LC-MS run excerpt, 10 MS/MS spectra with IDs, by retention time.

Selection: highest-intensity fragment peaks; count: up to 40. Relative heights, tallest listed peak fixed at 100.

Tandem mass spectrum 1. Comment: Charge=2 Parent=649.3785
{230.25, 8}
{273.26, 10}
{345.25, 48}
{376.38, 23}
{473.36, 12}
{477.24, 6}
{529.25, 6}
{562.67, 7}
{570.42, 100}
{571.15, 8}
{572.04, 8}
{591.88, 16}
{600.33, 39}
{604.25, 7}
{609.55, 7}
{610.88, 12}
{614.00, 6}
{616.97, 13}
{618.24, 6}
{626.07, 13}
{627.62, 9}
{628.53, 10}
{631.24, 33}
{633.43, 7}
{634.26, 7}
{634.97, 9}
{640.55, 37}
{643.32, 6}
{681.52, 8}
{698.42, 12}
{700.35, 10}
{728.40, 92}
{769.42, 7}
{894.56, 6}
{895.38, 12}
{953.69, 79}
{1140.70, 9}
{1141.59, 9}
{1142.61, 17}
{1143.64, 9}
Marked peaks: b1 (345.25) | y1 (376.38) | y2 (473.36) | y7^2+ (477.24) | b3 (529.25) | y3 (570.42) | b4 (600.33) | parent-18^2+ (640.55) | y4-17 (681.52) | y4 (698.42) | b5 (728.40) | y5 (769.42) | a7 (894.56) | y7 (953.69)
Possible sequences:
#1 [TMT6plex]-DPSAQPPK[TMT6plex] [0.99]
Share of listed intensity explained: 64%; Precursor neutral mass: 1296.742 Da

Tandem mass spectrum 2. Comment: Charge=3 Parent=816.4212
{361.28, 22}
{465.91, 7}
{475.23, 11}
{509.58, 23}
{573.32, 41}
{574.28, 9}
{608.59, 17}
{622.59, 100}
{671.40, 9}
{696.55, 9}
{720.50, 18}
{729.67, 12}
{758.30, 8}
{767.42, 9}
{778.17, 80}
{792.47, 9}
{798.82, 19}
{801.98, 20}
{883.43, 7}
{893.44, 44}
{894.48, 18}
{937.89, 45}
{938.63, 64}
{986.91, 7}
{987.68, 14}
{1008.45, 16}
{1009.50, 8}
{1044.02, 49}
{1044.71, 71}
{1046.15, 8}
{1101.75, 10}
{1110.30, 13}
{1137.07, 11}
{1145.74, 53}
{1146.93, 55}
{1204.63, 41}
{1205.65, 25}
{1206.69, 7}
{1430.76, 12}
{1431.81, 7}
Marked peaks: b1 (361.28) | b4^2+ (465.91) | y4 (475.23) | b5^2+ (509.58) | b3 (573.32) | b3 iso1 (574.28) | b7^2+ (622.59) | y17^3+ (696.55) | b9^2+ (720.50) | b10^2+ (778.17) | y7 (792.47) | y8 (893.44) | y8 iso1 (894.48) | y15^2+ (937.89) | y9 (1008.45) | y9 iso1 (1009.50) | y17^2+ (1044.02) | b16^2+ (1101.75) | b17^2+ (1137.07) | y11 (1204.63) | y11 iso1 (1205.65) | y13 (1430.76) | y13 iso1 (1431.81)
Possible sequences:
#1 [TMT6plex]-MPDK[TMT6plex]SPEPVDTTSETQAR [0.99]
Share of listed intensity explained: 61%; Precursor neutral mass: 2446.242 Da

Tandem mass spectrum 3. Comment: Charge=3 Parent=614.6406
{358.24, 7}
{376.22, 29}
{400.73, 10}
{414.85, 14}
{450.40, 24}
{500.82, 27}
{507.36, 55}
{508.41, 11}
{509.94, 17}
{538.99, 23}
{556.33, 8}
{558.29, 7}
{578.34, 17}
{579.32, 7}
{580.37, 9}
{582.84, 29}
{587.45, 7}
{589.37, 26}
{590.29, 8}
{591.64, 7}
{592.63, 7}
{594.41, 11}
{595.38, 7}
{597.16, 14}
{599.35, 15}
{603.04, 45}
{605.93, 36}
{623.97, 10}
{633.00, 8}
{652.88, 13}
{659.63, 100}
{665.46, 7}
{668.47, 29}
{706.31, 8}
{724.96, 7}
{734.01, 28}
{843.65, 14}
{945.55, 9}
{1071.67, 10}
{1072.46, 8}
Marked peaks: y1 (376.22) | y2 (507.36) | y2 iso1 (508.41) | b8^2+ (538.99) | y3 (578.34) | y3 iso1 (579.32) | b9-18^2+ (580.37) | a4 (587.45) | b9^2+ (589.37) | b4-18 (597.16) | b10-18^2+ (623.97) | b10^2+ (633.00) | b11-18^2+ (659.63) | y4 (665.46) | b11^2+ (668.47) | b12-18^2+ (724.96) | b12^2+ or y12-18^2+ (734.01) | b7 (945.55)
Possible sequences:
#1 [TMT6plex]-QAADNSEMTSAMK[TMT6plex] [0.99]
Share of listed intensity explained: 54%; Precursor neutral mass: 1840.900 Da

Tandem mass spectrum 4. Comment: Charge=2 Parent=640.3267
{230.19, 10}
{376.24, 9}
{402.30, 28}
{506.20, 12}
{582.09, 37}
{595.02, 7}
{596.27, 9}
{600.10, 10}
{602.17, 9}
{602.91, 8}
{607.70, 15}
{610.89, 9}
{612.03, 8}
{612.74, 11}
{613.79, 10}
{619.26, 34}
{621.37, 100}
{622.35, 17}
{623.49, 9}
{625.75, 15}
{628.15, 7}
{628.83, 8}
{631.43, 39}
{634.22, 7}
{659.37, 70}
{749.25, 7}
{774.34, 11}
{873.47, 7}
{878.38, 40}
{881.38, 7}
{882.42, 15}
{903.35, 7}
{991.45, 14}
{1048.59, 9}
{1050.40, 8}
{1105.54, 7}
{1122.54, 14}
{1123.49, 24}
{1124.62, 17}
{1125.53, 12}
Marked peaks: y4 (402.30) | b2 (506.20) | b3 (621.37) | b3 iso1 (622.35) | parent-18^2+ (631.43) | y6 (659.37) | b4 (749.25) | y7 (774.34) | b5 (878.38) | y8 (903.35) | b6 (991.45) | b7 (1048.59) | b8 (1105.54)
Possible sequences:
#1 [TMT6plex]-FEDQELGGR [0.99]
Share of listed intensity explained: 52%; Precursor neutral mass: 1278.639 Da

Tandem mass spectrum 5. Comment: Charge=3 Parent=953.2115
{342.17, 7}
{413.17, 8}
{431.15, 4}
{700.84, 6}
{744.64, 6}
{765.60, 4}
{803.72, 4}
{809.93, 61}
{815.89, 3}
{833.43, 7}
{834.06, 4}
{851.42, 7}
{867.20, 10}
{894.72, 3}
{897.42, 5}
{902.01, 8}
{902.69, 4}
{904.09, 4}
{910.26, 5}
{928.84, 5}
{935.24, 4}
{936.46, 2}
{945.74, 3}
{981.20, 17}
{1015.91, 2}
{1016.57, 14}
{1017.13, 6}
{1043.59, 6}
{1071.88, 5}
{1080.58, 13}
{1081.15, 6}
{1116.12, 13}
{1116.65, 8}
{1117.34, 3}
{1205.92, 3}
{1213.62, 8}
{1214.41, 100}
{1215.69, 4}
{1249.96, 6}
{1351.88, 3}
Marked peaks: b3-18 (342.17) | b4-18 (413.17) | b4 (431.15) | y16^3+ (744.64) | y8^2+ (765.60) | y18^3+ (809.93) | y20^3+ (867.20) | b9 (897.42) | y11^2+ (902.01) | y12^2+ (945.74) | y13^2+ (981.20) | y14^2+ (1016.57) | y6 (1043.59) | y15^2+ (1080.58) | y16^2+ (1116.12) | y18^2+ (1214.41) | y19^2+ (1249.96)
Possible sequences:
#1 [Acetyl]-SETAPVAQAASTATEK[TMT6plex]PAAAK[TMT6plex]K[TMT6plex] [0.99]
Share of listed intensity explained: 73%; Precursor neutral mass: 2856.613 Da

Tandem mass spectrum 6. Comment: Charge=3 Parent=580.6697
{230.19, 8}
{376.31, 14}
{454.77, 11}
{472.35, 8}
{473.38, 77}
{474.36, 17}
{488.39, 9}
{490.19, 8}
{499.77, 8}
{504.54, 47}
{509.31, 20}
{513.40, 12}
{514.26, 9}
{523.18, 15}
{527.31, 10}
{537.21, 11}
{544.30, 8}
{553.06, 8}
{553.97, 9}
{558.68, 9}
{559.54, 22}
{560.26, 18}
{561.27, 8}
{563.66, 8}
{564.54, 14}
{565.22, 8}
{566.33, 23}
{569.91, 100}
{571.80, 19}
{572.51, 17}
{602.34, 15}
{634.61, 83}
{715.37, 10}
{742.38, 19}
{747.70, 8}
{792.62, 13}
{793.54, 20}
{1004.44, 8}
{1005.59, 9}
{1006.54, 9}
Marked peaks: y1 (376.31) | b7-18^2+ (454.77) | y2 (473.38) | y2 iso1 (474.36) | y7^2+ (499.77) | b8-18^2+ (504.54) | b8^2+ (513.40) | b9^2+ (569.91) | y3 (602.34) | b10^2+ (634.61) | y4 (715.37) | b5 (742.38)
Possible sequences:
#1 [TMT6plex]-TPNEAPSVLEPK[TMT6plex] [0.90]
Share of listed intensity explained: 55%; Precursor neutral mass: 1738.987 Da

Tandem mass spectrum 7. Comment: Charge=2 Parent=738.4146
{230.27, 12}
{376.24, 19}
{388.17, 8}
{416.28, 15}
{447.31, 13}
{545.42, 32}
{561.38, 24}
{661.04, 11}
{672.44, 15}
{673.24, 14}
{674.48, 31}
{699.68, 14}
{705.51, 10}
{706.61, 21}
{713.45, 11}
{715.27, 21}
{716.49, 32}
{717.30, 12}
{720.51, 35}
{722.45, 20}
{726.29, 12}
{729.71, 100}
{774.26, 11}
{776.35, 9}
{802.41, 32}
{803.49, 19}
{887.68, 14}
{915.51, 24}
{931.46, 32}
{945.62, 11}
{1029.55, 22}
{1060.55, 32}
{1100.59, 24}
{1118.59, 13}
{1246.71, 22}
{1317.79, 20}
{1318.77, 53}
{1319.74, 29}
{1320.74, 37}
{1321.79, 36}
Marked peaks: y1 (376.24) | a1 (388.17) | b1 (416.28) | y2 (447.31) | b2 (545.42) | y3 (561.38) | y4 (674.48) | parent-18^2+ (729.71) | b4 (802.41) | y5 (803.49) | b5 (915.51) | y6 (931.46) | b6 (1029.55) | y7 (1060.55) | b7 (1100.59)
Possible sequences:
#1 [TMT6plex]-WEQELNAK[TMT6plex] [0.99]
Share of listed intensity explained: 46%; Precursor neutral mass: 1474.815 Da

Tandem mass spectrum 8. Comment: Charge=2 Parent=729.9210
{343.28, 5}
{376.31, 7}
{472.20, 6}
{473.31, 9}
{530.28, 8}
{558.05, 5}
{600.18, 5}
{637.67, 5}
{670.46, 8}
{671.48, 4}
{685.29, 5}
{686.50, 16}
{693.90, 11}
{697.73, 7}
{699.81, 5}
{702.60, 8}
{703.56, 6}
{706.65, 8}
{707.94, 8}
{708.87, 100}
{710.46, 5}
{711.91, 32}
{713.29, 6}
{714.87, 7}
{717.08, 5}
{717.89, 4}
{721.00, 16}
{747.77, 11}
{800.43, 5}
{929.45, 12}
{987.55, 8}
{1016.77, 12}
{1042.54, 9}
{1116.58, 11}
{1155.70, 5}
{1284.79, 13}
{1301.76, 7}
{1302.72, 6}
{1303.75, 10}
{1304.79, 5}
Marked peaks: b1 (343.28) | b2 (472.20) | y4 (530.28) | b3 (600.18) | b4 (713.29) | parent-18^2+ (721.00) | b5 (800.43) | b6 (929.45) | y8 (987.55) | b7 (1042.54) | y9 (1116.58) | b8 (1155.70) | b9 (1284.79)
Possible sequences:
#1 [TMT6plex]-LEQLSEIIER [0.99]
Share of listed intensity explained: 26%; Precursor neutral mass: 1457.827 Da

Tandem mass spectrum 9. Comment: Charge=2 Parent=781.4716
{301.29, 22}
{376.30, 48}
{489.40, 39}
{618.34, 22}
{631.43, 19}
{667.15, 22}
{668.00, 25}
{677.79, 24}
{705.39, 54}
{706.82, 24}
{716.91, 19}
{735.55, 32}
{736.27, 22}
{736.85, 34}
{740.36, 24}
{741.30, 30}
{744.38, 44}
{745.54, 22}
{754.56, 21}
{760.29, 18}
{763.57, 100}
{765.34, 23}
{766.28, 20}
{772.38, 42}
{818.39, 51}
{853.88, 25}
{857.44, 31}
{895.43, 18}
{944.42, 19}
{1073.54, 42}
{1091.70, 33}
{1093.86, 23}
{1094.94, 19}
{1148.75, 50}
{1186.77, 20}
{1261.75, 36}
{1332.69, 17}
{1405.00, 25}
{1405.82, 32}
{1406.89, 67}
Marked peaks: b1 (301.29) | y1 (376.30) | y2 (489.40) | y3 (618.34) | b4 or y9^2+ (631.43) | y4 (705.39) | b5 (744.38) | b5 iso1 (745.54) | parent-18^2+ (772.38) | y5 (818.39) | b6 (857.44) | b7 (944.42) | b8 (1073.54) | y7 (1091.70) | y8 (1148.75) | b9 (1186.77) | y9 (1261.75)
Possible sequences:
#1 [TMT6plex]-ALGC[Carbamidomethyl]ILSELK[TMT6plex] [0.99]
Share of listed intensity explained: 47%; Precursor neutral mass: 1560.929 Da

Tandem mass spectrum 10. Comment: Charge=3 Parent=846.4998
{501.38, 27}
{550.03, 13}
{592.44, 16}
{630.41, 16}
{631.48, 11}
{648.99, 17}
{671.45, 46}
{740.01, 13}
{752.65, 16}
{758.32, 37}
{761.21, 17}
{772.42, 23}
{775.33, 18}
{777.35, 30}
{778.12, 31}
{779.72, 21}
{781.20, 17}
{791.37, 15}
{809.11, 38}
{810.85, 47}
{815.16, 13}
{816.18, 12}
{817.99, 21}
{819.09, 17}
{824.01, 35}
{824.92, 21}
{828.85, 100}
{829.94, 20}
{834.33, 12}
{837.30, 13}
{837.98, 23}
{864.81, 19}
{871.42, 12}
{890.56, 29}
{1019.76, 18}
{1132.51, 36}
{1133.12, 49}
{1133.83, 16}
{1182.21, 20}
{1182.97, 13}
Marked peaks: y4 (501.38) | y5 (630.41) | b10^2+ (648.99) | y6 (758.32) | b12^2+ (777.35) | y13^2+ (791.37) | b13^2+ or y14^2+ (834.33) | y7 (871.42) | b14^2+ (890.56) | b18^2+ (1133.12) | b19^2+ (1182.21)
Possible sequences:
#1 [TMT6plex]-VNISNISIIIQELLQENIVR [0.90]
Share of listed intensity explained: 27%; Precursor neutral mass: 2536.478 Da

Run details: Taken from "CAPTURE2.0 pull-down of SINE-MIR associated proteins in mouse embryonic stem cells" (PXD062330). In terms of species, the sample is from Mus musculus. Sample conditions: strain: embryonic stem cells; material: cells; extract: CAPTURE2.0 biotin pull-down (biotinylated dCas9 with MIR-targeting sgRNAs). Digestion: trypsin. Instrument and fragmentation method: Orbitrap Eclipse, CID. Low-resolution MS/MS; allow 0.5 m/z on fragment masses.